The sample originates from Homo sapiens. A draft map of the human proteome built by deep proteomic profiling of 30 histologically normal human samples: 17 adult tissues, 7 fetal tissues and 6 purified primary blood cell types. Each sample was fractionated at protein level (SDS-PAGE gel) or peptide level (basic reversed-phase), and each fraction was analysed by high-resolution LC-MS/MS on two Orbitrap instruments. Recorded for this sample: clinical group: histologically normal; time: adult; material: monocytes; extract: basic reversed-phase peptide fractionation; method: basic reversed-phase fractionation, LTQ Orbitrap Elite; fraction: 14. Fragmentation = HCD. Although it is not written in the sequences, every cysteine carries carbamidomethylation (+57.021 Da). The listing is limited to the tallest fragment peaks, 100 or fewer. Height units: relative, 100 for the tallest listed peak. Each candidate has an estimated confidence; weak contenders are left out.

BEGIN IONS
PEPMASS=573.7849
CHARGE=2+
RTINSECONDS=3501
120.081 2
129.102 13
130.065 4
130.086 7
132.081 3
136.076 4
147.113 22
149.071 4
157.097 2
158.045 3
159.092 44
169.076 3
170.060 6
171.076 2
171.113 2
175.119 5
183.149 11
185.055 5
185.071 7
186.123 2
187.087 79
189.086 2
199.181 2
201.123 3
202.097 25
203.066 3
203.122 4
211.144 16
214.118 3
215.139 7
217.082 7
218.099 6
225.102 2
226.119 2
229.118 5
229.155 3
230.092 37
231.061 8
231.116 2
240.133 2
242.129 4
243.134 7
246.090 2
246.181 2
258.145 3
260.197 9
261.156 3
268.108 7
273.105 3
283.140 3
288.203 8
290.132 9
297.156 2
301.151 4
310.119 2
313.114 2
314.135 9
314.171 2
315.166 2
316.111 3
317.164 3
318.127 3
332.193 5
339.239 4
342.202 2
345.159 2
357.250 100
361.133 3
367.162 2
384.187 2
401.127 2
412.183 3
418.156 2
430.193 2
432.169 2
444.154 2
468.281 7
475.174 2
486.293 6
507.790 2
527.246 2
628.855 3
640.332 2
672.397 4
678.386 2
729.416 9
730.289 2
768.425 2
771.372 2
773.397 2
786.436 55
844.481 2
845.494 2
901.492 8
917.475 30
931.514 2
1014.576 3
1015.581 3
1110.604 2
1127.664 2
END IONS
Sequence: (+43.01)-WMGGVSEPLK
Estimated probability: 99%
Modifications: carbamylation on the N-terminus
Chemical formula: C51H79N13O15S
Theoretical neutral mass: 1145.5539 Da
Precursor mass error: +1.1 ppm
Backbone bonds with an ion: 8 of 9
Source protein: Myeloperoxidase (MPO, P05164)
Position in protein: 643-652
Residues whose order the peaks leave open: V5-S6
Identified fragments:
- y1-18, 129.102
- y1-17, 130.086
- y1, 147.113
- internal GV, 157.097
- imm(W), 159.092
- internal PL-28, 183.149
- internal SE-28, 189.086
- a1, 202.097
- internal PL, 211.144
- internal GGV, 214.118
- internal SE, 217.082
- b1, 230.092
- internal MGG, 246.090
- y2, 260.197
- internal GGVS, 301.151
- internal SEP, 314.135
- y3-18, 339.239
- internal MGGV, 345.159
- y3, 357.250
- b2, 361.133
- b3, 418.156
- y4-18, 468.281
- b4, 475.174
- y4, 486.293
- y6, 672.397
- y7, 729.416
- y8-18, 768.425
- y8, 786.436
- y9, 917.475